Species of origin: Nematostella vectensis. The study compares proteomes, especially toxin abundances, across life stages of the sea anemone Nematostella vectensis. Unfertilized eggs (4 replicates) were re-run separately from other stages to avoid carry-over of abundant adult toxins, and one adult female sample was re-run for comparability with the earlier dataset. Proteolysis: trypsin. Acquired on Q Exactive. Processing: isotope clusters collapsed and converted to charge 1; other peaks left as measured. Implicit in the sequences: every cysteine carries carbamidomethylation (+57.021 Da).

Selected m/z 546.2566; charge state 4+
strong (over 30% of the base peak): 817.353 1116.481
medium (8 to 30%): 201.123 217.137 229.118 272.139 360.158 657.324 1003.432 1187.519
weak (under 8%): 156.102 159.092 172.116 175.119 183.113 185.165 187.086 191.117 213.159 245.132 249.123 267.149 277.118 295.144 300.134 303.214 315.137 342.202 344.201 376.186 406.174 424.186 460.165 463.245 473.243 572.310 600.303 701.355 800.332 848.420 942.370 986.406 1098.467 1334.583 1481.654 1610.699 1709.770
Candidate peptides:
* DIMLVEFFAP[+15.9949]WCGHCKR	90%
* DIMLVEFFAPW[+15.9949]CGHCKR	5%
Modified residues: oxidation on P10
Theoretical neutral mass: 2180.9958 Da
Share of listed intensity explained: 95%
Bonds covered: 15 of 16
Protein: Protein disulfide-isomerase (NEMVEDRAFT_v1g218982, A7SXD7)
Taxon: Nematostella vectensis
Measured neutral mass: 2180.997 Da
Labelled peaks for the first candidate: immonium W 159.09, y(1) 175.12, LV-CO internal 185.17, a(2) 201.12, LV internal 213.16, IM-CO internal 217.14, b(2) 229.12, IM internal 245.13, EF-CO internal 249.12, FF-CO internal 267.15, P[+15.9949]W-CO internal 272.14, EF internal 277.12, FF internal 295.14, P[+15.9949]W internal 300.13, y(2) 303.21, LVE internal 342.20, MLV internal 344.20, b(3) 360.16, VEF internal 376.19, EFF-H2O internal 406.17, EFF internal 424.19, P[+15.9949]WC internal 460.17, y(3) 463.25, b(4) 473.24, b(5) 572.31, y(4) 600.30, y(5) 657.32, b(6) 701.36, y(6)-NH3 800.33, y(6) 817.35, b(7) 848.42, y(7)-NH3 986.41, y(7) 1003.43, y(8) 1116.48, y(9) 1187.52, y(10) 1334.58, y(11) 1481.65, y(12) 1610.70, y(13) 1709.77